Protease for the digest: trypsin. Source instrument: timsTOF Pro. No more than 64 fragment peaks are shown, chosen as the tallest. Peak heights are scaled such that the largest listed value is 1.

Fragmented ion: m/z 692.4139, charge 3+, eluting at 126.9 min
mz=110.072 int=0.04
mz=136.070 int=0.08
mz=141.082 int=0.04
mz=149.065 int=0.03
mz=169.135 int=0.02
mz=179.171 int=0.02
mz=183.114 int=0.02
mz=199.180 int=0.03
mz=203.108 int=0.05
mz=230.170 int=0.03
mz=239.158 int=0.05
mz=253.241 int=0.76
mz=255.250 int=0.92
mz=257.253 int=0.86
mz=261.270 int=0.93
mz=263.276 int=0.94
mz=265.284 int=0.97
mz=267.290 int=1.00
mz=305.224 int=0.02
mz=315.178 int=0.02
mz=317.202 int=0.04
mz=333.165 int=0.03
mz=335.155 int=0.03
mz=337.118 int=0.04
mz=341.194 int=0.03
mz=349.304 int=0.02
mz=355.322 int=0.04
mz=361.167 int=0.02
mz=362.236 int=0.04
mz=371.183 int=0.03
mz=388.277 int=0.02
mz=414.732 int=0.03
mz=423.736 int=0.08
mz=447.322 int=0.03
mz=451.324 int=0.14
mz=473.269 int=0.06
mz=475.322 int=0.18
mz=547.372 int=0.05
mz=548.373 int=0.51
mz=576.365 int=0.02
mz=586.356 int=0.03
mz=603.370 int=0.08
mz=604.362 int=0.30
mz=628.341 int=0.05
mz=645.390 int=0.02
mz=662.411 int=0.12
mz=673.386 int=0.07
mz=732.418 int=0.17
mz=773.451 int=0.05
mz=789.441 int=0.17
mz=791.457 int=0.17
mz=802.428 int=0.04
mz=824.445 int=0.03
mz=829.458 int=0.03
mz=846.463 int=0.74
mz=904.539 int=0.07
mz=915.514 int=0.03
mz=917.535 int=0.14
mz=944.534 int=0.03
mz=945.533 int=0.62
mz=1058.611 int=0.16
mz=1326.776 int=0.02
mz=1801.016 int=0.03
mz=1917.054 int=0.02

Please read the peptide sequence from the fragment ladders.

Precursor m/z = 692.4139, charge = 3+, neutral mass = 2074.220 Da.

Start at 19.018 (water plus a proton) and follow the y series from the C-terminus:
y1 451.324: +432.306 = K(+304.21)
y2 548.373: +97.049 = P
y3 662.411: +114.038 = N
y4 791.457: +129.046 = E
y5 904.539: +113.082 = L/I
What remains between the final y ion and the whole peptide (MH+)? 1170.69 = a gap of unknown composition

b series, read from the N-terminus, beginning at a proton (1.007):
b1 362.236: +361.229 = G with the terminal +304.21
b2 475.322: +113.086 = L/I
b3 604.362: +129.040 = E
b4 732.418: +128.056 = Q
b5 789.441: +57.023 = G
b6 846.463: +57.022 = G
b7 945.533: +99.070 = V
b8 1058.611: +113.078 = L/I

From b 1058.611, y 904.539 and the neutral mass: 113.08 = L/I

(tmtpro)-GIEQGGVLLLENPK(tmtpro), calculated mass 2074.228 Da, is the peptide that was matched. Telling L from I takes more than these masses.

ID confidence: 0.99
Ion assignments: {"b1": 362.24, "a2": 447.32, "y1": 451.32, "b2": 475.32, "y2": 548.37, "a3": 576.37, "b3-H2O": 586.36, "b3": 604.36, "y3-NH3": 645.39, "y3": 662.41, "b4": 732.42, "y4-H2O": 773.45, "b5": 789.44, "y4": 791.46, "b6": 846.46, "y5": 904.54, "a7": 917.54, "b7": 945.53, "b8": 1058.61}